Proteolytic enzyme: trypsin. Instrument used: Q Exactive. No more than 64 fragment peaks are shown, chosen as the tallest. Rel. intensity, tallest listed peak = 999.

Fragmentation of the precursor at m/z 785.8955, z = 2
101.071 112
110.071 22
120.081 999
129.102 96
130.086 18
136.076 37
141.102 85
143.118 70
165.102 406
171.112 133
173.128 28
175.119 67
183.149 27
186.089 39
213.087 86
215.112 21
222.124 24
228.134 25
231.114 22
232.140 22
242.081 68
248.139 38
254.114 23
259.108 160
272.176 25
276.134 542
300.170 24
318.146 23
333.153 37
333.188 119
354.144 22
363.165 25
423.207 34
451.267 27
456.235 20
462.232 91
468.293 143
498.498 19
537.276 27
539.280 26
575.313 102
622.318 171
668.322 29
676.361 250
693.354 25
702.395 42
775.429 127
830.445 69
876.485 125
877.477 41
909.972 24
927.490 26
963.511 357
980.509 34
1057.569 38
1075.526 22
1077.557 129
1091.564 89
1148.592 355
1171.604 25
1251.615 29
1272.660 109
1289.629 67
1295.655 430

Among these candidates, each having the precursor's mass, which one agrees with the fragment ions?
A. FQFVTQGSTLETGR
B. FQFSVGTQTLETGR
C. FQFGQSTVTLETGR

Option C: FQFGQSTVTLETGR. The matched b and y ions number 10 for A, 10 for B and 14 for C.

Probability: 0.99
Labelled peaks:
mz,ion
101.071,immonium Q
120.081,immonium F
175.119,y1
186.089,GQ internal
215.112,y2-NH3
232.140,y2
248.139,a2
259.108,b2-NH3
276.134,b2
333.153,QFG internal
333.188,y3
423.207,b3
462.232,y4
537.276,y10-H2O 2+
575.313,y5
676.361,y6
775.429,y7
876.485,y8
963.511,y9
1091.564,y10
1148.592,y11
1295.655,y12